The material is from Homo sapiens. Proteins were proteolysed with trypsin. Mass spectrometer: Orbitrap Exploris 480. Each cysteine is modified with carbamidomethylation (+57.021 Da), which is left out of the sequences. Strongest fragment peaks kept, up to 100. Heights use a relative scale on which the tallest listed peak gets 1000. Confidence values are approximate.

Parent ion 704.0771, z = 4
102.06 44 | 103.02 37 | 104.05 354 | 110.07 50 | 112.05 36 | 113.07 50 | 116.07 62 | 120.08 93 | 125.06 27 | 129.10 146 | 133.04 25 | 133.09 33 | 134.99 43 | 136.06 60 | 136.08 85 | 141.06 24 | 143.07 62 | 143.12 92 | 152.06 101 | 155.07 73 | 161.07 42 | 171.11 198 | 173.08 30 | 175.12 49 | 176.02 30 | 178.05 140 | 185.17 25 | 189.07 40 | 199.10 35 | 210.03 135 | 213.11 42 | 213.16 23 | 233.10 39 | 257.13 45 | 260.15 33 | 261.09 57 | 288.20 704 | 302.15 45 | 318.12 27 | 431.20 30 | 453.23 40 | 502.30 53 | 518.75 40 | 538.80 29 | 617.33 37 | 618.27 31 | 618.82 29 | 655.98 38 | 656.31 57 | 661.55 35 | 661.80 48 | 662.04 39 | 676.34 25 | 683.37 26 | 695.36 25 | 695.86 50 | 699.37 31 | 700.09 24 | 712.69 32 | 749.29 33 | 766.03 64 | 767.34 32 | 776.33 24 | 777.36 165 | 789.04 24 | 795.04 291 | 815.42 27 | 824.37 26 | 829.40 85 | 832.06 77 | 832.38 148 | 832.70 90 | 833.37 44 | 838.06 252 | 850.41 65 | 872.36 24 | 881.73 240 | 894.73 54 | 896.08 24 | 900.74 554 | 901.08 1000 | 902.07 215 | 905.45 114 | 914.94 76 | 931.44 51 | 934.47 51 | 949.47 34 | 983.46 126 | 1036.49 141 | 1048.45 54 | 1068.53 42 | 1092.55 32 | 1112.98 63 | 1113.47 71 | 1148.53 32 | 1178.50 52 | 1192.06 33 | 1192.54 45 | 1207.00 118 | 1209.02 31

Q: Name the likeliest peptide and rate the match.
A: LGMESCGIHETTFNSIMKCDVDIR [very strong]

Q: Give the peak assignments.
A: immonium E (102.06); immonium M (104.05); immonium H (110.07); immonium F (120.08); immonium C(cam) (133.04); a2 (143.12); internal GM-28 (161.07); b2 (171.11); y1 (175.12); internal GM (189.07); internal ME-28 (233.10); internal MK (260.15); internal ME (261.09); y2 (288.20); b3 (302.15); b4 (431.20); y7^2+ (453.23); y4 (502.30); y8^2+ (518.75); y5 (617.33); y10^2+ (618.82); y16^3+ (655.98); y16^3+ isotope (656.31); y22^4+ (661.55); y22^4+ isotope (661.80); y18^3+ (712.69); y19^3+ (766.03); y6 (777.36); y20^3+ (795.04); y21^3+ (838.06); y14^2+ (850.41); y22^3+ (881.73); y23^3+ (900.74); y23^3+ isotope (901.08); y7 (905.45); y15^2+ (914.94); y16^2+ (983.46); y8 (1036.49); y18^2+ (1068.53); y19^2+ (1148.53); y20^2+ (1192.06)